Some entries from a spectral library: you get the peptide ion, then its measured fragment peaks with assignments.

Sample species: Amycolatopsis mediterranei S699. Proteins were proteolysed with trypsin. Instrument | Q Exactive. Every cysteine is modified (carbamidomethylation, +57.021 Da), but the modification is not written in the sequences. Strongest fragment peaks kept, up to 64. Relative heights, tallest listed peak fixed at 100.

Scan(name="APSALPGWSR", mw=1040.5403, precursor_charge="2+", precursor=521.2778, mz_array=np.array([72.081, 74.060, 84.045, 84.081, 85.011, 86.097, 92.017, 94.013, 101.071, 110.071, 120.080, 129.102, 136.075, 141.102, 143.118, 157.097, 159.076, 159.091, 160.042, 167.081, 169.097, 173.128, 175.119, 176.019, 178.016, 178.053, 183.149, 185.092, 185.164, 187.071, 208.601, 238.118, 248.041, 250.036, 252.036, 254.149, 256.129, 258.109, 299.171, 301.655, 309.155, 311.171, 327.166, 329.184, 341.218, 369.213, 412.254, 422.238, 440.248, 458.304, 485.759, 505.245, 557.377, 584.293, 585.278, 602.303, 627.408, 685.434, 715.388, 784.491, 786.425, 873.456, 883.439, 970.504]), intensity_array=np.array([12, 1, 1, 3, 3, 19, 8, 1, 2, 5, 5, 5, 3, 21, 1, 3, 2, 1, 4, 2, 15, 1, 9, 4, 3, 22, 1, 7, 2, 4, 3, 13, 7, 5, 2, 3, 20, 5, 5, 6, 6, 1, 13, 1, 7, 11, 14, 1, 5, 3, 11, 5, 6, 1, 5, 100, 2, 10, 15, 2, 15, 35, 1, 3]), ann=["", "", "", "", "", "imm(L/I)", "", "", "", "", "", "", "", "a2", "", "internal PS-28", "internal SA", "imm(W)", "", "internal PS-18", "b2", "", "y1", "", "", "", "", "internal PS", "", "", "", "b3-18", "", "", "", "", "b3", "", "a4", "y5^2", "b4-18", "", "b4", "", "", "internal PSAL", "a5", "b5-18", "b5", "", "y9^2", "", "", "y5-18", "y5-17", "y5", "", "", "y6", "", "y7", "y8", "", "y9"])
Estimated probability: 0.99

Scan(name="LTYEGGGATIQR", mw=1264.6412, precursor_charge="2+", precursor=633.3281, mz_array=np.array([129.102, 136.076, 137.697, 141.066, 142.123, 147.113, 169.133, 175.119, 178.053, 185.165, 187.144, 197.129, 209.407, 210.025, 215.139, 232.141, 237.124, 244.093, 247.107, 265.118, 293.113, 303.178, 360.191, 394.160, 517.310, 526.263, 588.353, 615.344, 645.367, 702.390, 703.404, 759.409, 763.404, 870.432, 888.451, 910.374, 939.519, 1051.518, 1152.554]), intensity_array=np.array([11, 52, 2, 2, 9, 3, 3, 11, 27, 2, 21, 9, 7, 9, 17, 2, 13, 9, 3, 29, 16, 3, 12, 3, 5, 3, 2, 16, 11, 22, 2, 100, 3, 4, 58, 4, 4, 41, 10]), ann=["", "imm(Y)", "", "", "", "", "", "y1", "", "", "a2", "b2-18", "", "", "b2", "", "internal TY-28", "internal EGG", "internal TY-18", "internal TY", "internal YE", "y2", "b3-18", "internal TYE", "y4", "y10^2", "y5", "", "y6", "y7", "", "y8", "", "", "y9", "", "", "y10", ""])
Estimated probability: 0.99